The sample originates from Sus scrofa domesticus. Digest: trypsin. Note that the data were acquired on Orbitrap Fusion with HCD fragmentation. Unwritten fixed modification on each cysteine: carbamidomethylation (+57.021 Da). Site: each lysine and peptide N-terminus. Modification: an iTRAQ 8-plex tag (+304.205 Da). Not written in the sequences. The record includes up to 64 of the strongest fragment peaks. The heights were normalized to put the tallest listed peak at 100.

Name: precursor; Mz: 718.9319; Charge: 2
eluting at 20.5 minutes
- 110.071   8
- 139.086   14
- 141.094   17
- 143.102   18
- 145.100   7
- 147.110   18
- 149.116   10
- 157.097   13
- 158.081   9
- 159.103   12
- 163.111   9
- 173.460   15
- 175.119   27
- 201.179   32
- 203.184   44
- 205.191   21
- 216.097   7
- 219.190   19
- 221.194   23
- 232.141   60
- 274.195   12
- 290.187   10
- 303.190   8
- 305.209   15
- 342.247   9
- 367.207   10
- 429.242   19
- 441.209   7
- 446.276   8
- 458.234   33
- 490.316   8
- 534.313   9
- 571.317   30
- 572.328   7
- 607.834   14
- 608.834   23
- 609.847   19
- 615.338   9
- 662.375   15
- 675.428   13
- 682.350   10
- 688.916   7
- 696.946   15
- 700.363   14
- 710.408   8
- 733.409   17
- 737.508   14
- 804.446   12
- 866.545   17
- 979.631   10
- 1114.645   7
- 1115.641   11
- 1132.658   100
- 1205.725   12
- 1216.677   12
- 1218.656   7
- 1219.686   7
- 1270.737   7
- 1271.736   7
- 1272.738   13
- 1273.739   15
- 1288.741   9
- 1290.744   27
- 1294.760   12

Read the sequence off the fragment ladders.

For precursor m/z 718.9319 and charge 2+: neutral mass 1435.849 Da.

y series | from C-terminus | start H2O + H+ (19.018):
y1 175.119: +156.101 = R
y2 232.141: +57.022 = G
y4 458.234: +226.093 = a gap (could be E + P, in either order)
y5 571.317: +113.083 = L/I
y6 700.363: +129.046 = E
From the final y ion to the whole peptide (MH+): 736.49 = K(+304.21) with the terminal +304.21

The b ladder begins at 1.007 (a proton) and is read from the N-terminus:
b1 737.508: +736.501 = K(+304.21) with the terminal +304.21
b2 866.545: +129.037 = E
b3 979.631: +113.086 = L/I
b5 1205.725: +226.094 = a gap (could be E + P, in either order)
Going from the last b ion to the whole peptide (MH+ minus water): 213.12 = a gap (could be G + R, or N + V, in either order)

These singly charged ions give only part of the sequence: KEL{226.094}GR. I and L are not distinguished.

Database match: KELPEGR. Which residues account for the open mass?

- PE: calculated 226.095, observed 226.094
Calculated mass 1435.861 Da; observed 1435.849 Da.

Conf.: very strong
Interpreted peaks:
mz,ion
175.119,y1
232.141,y2
458.234,y4
571.317,y5
700.363,y6
737.508,b1
866.545,b2
979.631,b3
1205.725,b5
441.209,y4-NH3
682.350,y6-H2O
305.209,cleaved tag